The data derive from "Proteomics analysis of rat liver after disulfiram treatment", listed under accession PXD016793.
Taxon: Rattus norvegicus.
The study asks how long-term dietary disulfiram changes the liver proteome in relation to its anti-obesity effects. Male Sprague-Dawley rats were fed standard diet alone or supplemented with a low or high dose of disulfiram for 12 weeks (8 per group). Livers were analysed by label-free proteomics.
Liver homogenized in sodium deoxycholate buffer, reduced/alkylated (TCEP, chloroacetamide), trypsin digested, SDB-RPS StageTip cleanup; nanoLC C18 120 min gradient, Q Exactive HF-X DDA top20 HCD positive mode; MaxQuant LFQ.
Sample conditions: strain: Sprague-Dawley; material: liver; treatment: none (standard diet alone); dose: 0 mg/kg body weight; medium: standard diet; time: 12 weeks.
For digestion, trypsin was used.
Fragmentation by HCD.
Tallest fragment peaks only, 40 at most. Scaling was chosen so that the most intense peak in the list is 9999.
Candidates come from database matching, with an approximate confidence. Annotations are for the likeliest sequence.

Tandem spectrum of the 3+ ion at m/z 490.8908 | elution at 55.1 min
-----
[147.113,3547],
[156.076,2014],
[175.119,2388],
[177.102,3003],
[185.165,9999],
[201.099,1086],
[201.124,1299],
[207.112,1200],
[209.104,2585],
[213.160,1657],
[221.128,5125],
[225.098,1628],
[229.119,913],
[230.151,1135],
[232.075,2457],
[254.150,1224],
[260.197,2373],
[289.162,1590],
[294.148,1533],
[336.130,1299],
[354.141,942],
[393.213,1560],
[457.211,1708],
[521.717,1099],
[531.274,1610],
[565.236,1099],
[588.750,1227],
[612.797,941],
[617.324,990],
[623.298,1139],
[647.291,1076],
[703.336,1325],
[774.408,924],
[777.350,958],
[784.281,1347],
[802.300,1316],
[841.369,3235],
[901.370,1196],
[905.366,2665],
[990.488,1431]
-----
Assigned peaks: 147.113 (y1 +K), 294.148 (y2 +M(+15.99)), 457.211 (y3 +Y), 905.366 (y7), 521.717 (y8^2 +H), 565.236 (y9^2 +S), 213.160 (b2 +LV), 230.151 (y2-CH4SO), 393.213 (y3-CH4SO), 841.369 (y7-CH4SO), 185.165 (a2), 336.130 (internal ESH-H2O), 354.141 (internal ESH)
Rank 1: LVESHGFEDYM(+15.99)K
Confidence: 0.99
Elemental formula: C65H95N15O22S
Precursor error: +0.6 ppm
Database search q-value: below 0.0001
Source protein: Fatty acid-binding protein 5 (Fabp5, P55053)
Location: 13-24
Species: Rattus norvegicus
Precursor neutral mass: 1469.651 Da